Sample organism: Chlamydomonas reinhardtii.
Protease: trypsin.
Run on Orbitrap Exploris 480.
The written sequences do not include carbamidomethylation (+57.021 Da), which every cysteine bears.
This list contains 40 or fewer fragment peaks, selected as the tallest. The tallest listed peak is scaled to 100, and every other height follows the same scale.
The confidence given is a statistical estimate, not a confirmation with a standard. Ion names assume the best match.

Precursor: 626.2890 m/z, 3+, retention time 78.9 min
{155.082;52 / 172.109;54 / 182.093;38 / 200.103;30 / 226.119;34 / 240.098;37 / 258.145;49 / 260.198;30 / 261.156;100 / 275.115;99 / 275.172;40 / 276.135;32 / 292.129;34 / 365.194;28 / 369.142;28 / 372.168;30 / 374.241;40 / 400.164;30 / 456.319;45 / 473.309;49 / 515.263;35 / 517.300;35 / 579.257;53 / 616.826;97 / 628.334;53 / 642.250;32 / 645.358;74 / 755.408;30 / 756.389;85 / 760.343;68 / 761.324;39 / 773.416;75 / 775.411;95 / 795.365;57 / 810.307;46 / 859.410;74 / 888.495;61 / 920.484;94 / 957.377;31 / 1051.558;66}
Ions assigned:
| m/z | ion |
|---|---|
| 275.172 | y2 +QK |
| 517.300 | y4 +EI |
| 645.358 | y5 +Q |
| 773.416 | y6 +Q |
| 920.484 | y7 +F |
| 292.129 | b2 +YQ |
| 810.307 | b6 |
| 957.377 | b7 +F |
| 258.145 | y2-NH3 |
| 628.334 | y5-NH3 |
| 755.408 | y6-H2O |
| 756.389 | y6-NH3 |
Peptide: YQW[Dioxidation]DQGFFQQEIQK
Probability correct: 0.85
Mods: dioxidation on W3
Monoisotopic mass: 1875.8428 Da
Mass error: +1.3 ppm
Protein's organism: Chlamydomonas reinhardtii
Precursor neutral mass: 1875.845 Da